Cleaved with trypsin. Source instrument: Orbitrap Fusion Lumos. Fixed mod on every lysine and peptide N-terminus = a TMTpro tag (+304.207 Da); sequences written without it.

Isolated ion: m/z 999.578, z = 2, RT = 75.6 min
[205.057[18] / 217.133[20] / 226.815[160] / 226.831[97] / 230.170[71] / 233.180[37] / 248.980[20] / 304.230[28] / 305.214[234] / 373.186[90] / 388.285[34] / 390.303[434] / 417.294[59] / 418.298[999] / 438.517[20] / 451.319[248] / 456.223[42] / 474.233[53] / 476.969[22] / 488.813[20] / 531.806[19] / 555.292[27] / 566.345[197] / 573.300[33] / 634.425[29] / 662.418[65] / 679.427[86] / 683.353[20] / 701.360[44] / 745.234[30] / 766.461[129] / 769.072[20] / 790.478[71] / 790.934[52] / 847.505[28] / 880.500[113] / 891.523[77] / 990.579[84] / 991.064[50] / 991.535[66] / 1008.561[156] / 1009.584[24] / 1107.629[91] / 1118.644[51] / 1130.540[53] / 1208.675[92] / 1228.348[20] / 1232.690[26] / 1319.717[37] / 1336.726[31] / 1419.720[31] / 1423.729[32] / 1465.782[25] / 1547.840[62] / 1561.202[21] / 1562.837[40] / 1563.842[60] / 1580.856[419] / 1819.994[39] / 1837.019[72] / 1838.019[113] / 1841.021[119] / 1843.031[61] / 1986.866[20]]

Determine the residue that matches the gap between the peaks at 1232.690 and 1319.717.
Gap: 87.027 | Match: serine (S) | Residue mass: 87.032

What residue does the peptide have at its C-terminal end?
Residue: lysine (K).

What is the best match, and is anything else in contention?
IPFQTVQNSIDK [99%]

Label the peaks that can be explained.
451.319 (y(1)), 566.345 (y(2)), 679.427 (y(3)), 766.461 (y(4)), 880.500 (y(5)), 1008.561 (y(6)), 1107.629 (y(7)), 1208.675 (y(8)), 1336.726 (y(9)), 1580.856 (y(11)), 790.934 (y(11)²⁺), 418.298 (b(1)), 662.418 (b(3)), 790.478 (b(4)), 891.523 (b(5)), 1118.644 (b(7)), 1232.690 (b(8)), 1319.717 (b(9)), 1547.840 (b(11)), 991.535 (y(6)-NH3), 1465.782 (y(10)-H2O), 1562.837 (y(11)-H2O), 1563.842 (y(11)-NH3), 390.303 (a(1)), 634.425 (a(3)), 991.064 (precursor-NH3²⁺), 373.186 (PFQ internal), 474.233 (PFQT internal), 573.300 (PFQTV internal), 701.360 (PFQTVQ internal), 305.214 (cleaved tag)

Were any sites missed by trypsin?
There are none.

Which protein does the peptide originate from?
DUF4375 domain-containing protein (Bd1651, Q6MMH9), residues 4 to 15.